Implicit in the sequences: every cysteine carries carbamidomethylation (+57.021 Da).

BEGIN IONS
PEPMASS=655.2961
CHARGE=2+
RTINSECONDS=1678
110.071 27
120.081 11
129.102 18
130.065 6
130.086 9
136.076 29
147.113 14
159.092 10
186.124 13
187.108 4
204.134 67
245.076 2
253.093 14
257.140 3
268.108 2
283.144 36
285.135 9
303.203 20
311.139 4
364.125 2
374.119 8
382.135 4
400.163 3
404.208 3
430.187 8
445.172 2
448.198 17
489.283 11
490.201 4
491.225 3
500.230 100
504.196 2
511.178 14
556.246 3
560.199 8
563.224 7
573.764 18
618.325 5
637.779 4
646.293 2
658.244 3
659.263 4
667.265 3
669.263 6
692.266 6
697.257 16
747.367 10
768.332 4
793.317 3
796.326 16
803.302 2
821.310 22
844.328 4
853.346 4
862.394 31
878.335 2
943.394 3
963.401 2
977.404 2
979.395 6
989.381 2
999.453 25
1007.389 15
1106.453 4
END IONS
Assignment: YFHDEEWVGK, firm
Modifications: none
Chemical formula: C62H80N14O18
Theoretical neutral mass: 1308.5775 Da
Bonds covered: 9 of 9
Observed mass: 1308.578 Da
Interpreted peaks:
500.23 y(8)^2+
204.13 y(2)
283.14 a(2)
862.39 y(7)
136.08 Imm-Y
110.07 Imm-H
999.45 y(8)
821.31 b(6)
303.20 y(3)
129.10 y(1)-H2O
573.76 y(9)^2+
448.20 b(3)
1007.39 b(7)
147.11 y(1)
253.09 int. HD
511.18 int. HDEE
186.12 y(2)-H2O
489.28 y(4)
120.08 Imm-F
747.37 y(6)
159.09 Imm-W
130.09 y(1)-NH3
285.14 int. FH
374.12 int. DEE
560.20 int. DEEW
430.19 b(3)-H2O
563.22 b(4)
692.27 b(5)
979.40 a(7)
618.33 y(5)
1106.45 b(8)
311.14 b(2)
382.14 int. HDE
187.11 y(2)-NH3
491.23 y(8)-H2O^2+
400.16 int. FHD
793.32 a(6)
257.14 int. FH-CO
646.29 precursor-H2O^2+
364.13 int. HDE-H2O
989.38 b(7)-H2O
245.08 int. DE
803.30 b(6)-H2O
445.17 int. EEW
504.20 b(7)^2+

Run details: Conditions of this sample: run type: standard. The experiment used HCD for fragmentation. The peptides are synthetic standards.